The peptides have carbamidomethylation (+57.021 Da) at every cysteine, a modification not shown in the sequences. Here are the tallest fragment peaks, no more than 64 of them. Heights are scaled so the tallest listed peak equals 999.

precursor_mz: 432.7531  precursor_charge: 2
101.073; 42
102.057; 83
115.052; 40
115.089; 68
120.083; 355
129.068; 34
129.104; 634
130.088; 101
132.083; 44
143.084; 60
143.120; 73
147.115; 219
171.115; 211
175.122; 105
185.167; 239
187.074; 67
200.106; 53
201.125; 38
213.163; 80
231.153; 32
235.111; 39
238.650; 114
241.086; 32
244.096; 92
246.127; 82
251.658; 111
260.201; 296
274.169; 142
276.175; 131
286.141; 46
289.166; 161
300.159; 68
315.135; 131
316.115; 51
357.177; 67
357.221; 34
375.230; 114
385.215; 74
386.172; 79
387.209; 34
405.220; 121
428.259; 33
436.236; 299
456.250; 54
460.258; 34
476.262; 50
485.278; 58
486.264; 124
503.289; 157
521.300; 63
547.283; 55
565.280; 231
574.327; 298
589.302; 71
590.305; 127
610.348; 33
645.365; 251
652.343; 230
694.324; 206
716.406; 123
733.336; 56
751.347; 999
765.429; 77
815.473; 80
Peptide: VLMTSSVK
Assignment confidence: very likely
Formula: C37H69N9O12S | Theoretical neutral mass: 863.4786 Da | Matched intensity: 22% | Backbone bonds with an ion: 4 of 7 | Species: Brochothrix thermosphacta | Order not fixed by the main ion series: T4-V7
Interpreted peaks:
101.073; 42 <n/a>
102.057; 83 <n/a>
115.052; 40 <n/a>
115.089; 68 <n/a>
120.083; 355 <n/a>
129.068; 34 <n/a>
129.104; 634 <y1-H2O>
130.088; 101 <y1-NH3>
132.083; 44 <n/a>
143.084; 60 <n/a>
143.120; 73 <n/a>
147.115; 219 <y1>
171.115; 211 <n/a>
175.122; 105 <n/a>
185.167; 239 <a2>
187.074; 67 <n/a>
200.106; 53 <n/a>
201.125; 38 <n/a>
213.163; 80 <b2>
231.153; 32 <n/a>
235.111; 39 <n/a>
238.650; 114 <n/a>
241.086; 32 <n/a>
244.096; 92 <n/a>
246.127; 82 <n/a>
251.658; 111 <n/a>
260.201; 296 <n/a>
274.169; 142 <n/a>
276.175; 131 <n/a>
286.141; 46 <n/a>
289.166; 161 <n/a>
300.159; 68 <n/a>
315.135; 131 <n/a>
316.115; 51 <n/a>
357.177; 67 <n/a>
357.221; 34 <n/a>
375.230; 114 <n/a>
385.215; 74 <n/a>
386.172; 79 <n/a>
387.209; 34 <n/a>
405.220; 121 <n/a>
428.259; 33 <n/a>
436.236; 299 <n/a>
456.250; 54 <n/a>
460.258; 34 <n/a>
476.262; 50 <n/a>
485.278; 58 <n/a>
486.264; 124 <n/a>
503.289; 157 <y5-H2O>
521.300; 63 <y5>
547.283; 55 <n/a>
565.280; 231 <n/a>
574.327; 298 <n/a>
589.302; 71 <n/a>
590.305; 127 <n/a>
610.348; 33 <n/a>
645.365; 251 <n/a>
652.343; 230 <y6>
694.324; 206 <n/a>
716.406; 123 <n/a>
733.336; 56 <n/a>
751.347; 999 <n/a>
765.429; 77 <y7>
815.473; 80 <n/a>

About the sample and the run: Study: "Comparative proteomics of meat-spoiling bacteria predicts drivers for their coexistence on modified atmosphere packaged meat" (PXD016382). Sample details: material: bacterial cells; medium: meat simulation medium; time: exponential growth phase. Cleaved with trypsin. Instrument: Q Exactive HF-X, HCD.